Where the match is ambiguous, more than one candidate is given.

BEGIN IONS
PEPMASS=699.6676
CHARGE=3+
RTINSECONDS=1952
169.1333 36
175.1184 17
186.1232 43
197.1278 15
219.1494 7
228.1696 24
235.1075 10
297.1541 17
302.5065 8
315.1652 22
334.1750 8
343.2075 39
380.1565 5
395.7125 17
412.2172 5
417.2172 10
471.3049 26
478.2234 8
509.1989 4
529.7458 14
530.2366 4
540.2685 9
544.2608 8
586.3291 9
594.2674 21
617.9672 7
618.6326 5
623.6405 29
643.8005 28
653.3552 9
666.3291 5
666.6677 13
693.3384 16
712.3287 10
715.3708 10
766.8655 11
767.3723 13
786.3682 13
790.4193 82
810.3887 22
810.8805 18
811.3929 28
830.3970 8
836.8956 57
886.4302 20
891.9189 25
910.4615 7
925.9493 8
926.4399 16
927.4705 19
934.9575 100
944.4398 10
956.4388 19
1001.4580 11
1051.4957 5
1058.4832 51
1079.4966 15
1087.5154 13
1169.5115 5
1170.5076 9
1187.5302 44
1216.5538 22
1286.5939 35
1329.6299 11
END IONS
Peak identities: [(175.1184, "y1 +R"), (343.2075, "y3 +PA"), (471.3049, "y4 +K"), (586.3291, "y5 +D"), (715.3708, "y6 +E"), (830.3970, "y7 +D"), (944.4398, "y8 +N"), (1001.4580, "y9 +G"), (1058.4832, "y10 +G"), (529.7458, "y10²⁺"), (1187.5302, "y11 +E"), (594.2674, "y11²⁺"), (1286.5939, "y12 +V"), (643.8005, "y12²⁺"), (693.3384, "y13²⁺ +V"), (766.8655, "y14²⁺ +F"), (810.3887, "y15²⁺ +S"), (891.9189, "y16²⁺ +Y"), (956.4388, "y17²⁺ +E"), (186.1232, "b2 +GK"), (315.1652, "b3 +E"), (478.2234, "b4 +Y"), (712.3287, "b6 +SF"), (811.3929, "b7 +V"), (910.4615, "b8 +V"), (1169.5115, "y11-H2O"), (1170.5076, "y11-NH3"), (297.1541, "b3-H2O"), (1079.4966, "b10-NH3"), (235.1075, "internal SF"), (334.1750, "internal SFV"), (412.2172, "internal DKPA"), (767.3723, "y14²⁺ M+1")]
Best candidate: GKEYSFVVEGGNDEDKPAR [99%]
PTMs: none; Elemental formula: C90H137N25O33; Monoisotopic mass: 2095.9811 Da; Mass error: -0.0 ppm; Explained intensity: 51%; Bond coverage: 16 of 18; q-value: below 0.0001; Protein match: Protein Skeletor (A0A7M7QIP1)
Probable co-eluting peptide: VKPVTNQIEC(cam)HPYLNQR (3+), giving b2 228.1696, y3 417.2172, y6 790.4193, y7 927.4705, y9 1216.5538, y10 1329.6299

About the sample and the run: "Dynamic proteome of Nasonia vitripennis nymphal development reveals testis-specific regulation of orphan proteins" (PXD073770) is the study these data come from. The sample under study is from Nasonia vitripennis. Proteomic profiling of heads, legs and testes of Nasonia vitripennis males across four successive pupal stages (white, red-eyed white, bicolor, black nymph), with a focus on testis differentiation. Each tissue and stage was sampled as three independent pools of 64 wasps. For digestion, trypsin was used. The mass spectrometer was Q Exactive HF.